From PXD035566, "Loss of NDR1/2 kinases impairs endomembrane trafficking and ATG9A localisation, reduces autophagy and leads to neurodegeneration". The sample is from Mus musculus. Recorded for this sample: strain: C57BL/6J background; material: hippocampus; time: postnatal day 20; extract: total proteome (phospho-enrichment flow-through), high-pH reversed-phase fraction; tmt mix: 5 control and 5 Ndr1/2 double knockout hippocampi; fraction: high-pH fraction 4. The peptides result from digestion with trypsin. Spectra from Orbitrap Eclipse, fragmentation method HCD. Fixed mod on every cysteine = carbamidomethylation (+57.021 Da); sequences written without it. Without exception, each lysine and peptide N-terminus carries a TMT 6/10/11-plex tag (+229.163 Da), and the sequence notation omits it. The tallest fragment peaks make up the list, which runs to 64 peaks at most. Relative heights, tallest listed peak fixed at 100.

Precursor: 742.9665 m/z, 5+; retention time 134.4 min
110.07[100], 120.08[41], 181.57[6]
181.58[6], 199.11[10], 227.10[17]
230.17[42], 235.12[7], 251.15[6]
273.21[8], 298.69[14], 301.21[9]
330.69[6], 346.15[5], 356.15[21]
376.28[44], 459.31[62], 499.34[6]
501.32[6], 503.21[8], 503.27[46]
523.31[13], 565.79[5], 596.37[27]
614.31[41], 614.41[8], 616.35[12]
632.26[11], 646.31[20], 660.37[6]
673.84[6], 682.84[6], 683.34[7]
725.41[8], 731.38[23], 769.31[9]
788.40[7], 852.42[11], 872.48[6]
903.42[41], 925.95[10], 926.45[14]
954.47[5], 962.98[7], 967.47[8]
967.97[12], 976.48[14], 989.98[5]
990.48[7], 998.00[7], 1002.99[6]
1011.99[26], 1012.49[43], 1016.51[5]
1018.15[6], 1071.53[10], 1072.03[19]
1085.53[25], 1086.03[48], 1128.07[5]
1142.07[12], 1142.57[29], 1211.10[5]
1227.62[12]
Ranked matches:
1) ASDLDGDLTATREEFTAFLHPEEFEHM(+15.99)K | confident
Elemental formula: C158[13C]8H250N38[15N]2O54S
Monoisotopic mass: 3709.7976 Da
Mass error: -0.4 ppm
Explained intensity: 87%
Bond coverage: 17 of 27
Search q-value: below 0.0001
Protein's organism: Mus musculus
Precursor neutral mass: 3709.796 Da
Annotated peaks: immonium H = 110.07, immonium F = 120.08, internal-PE-CO = 199.11, internal-PE = 227.10, cleaved tag = 230.17, internal-HP = 235.12, internal-LH = 251.15, a1 = 273.21, y3-CH4SO^2 = 298.69, b1 = 301.21, y3^2 = 330.69, internal-PEE = 356.15, y1 = 376.28, y2-CH4SO = 459.31, internal-PEEF = 503.21, b3 = 503.27, y2 = 523.31, y3-CH4SO = 596.37, y8-CH4SO^2 = 614.31, b4 = 616.35, internal-PEEFE = 632.26, y8^2 = 646.31, y3 = 660.37, y4-CH4SO = 725.41, b5 = 731.38, internal-PEEFEH = 769.31, b6 = 788.40, b14^2 = 852.42, y5-CH4SO = 872.48, b7 = 903.42, b15^2 = 925.95, b15^2+i = 926.45, b16-H2O^2 = 967.47, b16-H2O^2+i = 967.97, b16^2 = 976.48, b17-H2O^2 = 1002.99, b17^2 = 1011.99, b17^2+i = 1012.49, b8 = 1016.51, b18^2 = 1085.53, b18^2+i = 1086.03, b19^2 = 1142.07, b19^2+i = 1142.57, y8-CH4SO = 1227.62